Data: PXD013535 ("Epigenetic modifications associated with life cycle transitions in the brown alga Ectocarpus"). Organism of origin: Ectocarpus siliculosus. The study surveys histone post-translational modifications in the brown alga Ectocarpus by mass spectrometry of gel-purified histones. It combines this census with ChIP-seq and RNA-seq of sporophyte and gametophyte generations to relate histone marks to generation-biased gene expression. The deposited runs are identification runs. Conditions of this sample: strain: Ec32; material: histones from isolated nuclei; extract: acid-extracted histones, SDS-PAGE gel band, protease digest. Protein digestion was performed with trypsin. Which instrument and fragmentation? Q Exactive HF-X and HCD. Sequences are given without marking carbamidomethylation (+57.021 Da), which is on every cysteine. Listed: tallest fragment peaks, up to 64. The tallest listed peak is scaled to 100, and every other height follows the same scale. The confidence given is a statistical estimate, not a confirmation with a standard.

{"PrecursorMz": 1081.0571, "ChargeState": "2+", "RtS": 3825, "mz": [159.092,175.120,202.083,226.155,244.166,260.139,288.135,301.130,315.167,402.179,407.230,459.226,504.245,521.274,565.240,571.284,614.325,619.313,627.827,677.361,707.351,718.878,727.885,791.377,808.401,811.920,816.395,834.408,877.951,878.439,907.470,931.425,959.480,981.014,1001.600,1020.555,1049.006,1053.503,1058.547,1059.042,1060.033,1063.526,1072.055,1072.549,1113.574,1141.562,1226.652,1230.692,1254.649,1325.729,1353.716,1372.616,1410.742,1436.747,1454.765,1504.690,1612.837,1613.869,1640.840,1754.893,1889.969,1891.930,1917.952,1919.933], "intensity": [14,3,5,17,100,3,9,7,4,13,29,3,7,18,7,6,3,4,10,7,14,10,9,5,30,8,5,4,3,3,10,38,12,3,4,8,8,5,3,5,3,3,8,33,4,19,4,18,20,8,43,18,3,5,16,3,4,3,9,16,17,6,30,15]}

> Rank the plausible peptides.
NSLGSSNRDPILVTWNYPK (0.98)

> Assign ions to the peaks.
y2 (244.166); y3 (407.230); y4 (521.274); y5 (707.351); y6 (808.401); y7 (907.470); y8 (1020.555); y10 (1230.692); b2 (202.083); b3 (315.167); b5 (459.226); b8 (816.395); b9 (931.425); b11 (1141.562); b11++ (571.284); b12 (1254.649); b12++ (627.827); b13 (1353.716); b13++ (677.361); b14 (1454.765); b14++ (727.885); b15 (1640.840); b16 (1754.893); b16++ (877.951); b17 (1917.952); b17++ (959.480); y2-H2O (226.155); y4-NH3 (504.245); y6-NH3 (791.377); b12-NH3++ (619.313); b14-H2O (1436.747); b14-H2O++ (718.878); b15-H2O++ (811.920); a11 (1113.574); a12 (1226.652); a13 (1325.729); precursor-H2O++ (1072.055); precursor-NH3++ (1072.549); int TW-CO (260.139); int TW (288.135); int WN (301.130); int TWN (402.179); int TWNY (565.240); imm(W) (159.092)

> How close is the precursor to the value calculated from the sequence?
Theoretical m/z 1081.0555; mass error +1.5 ppm.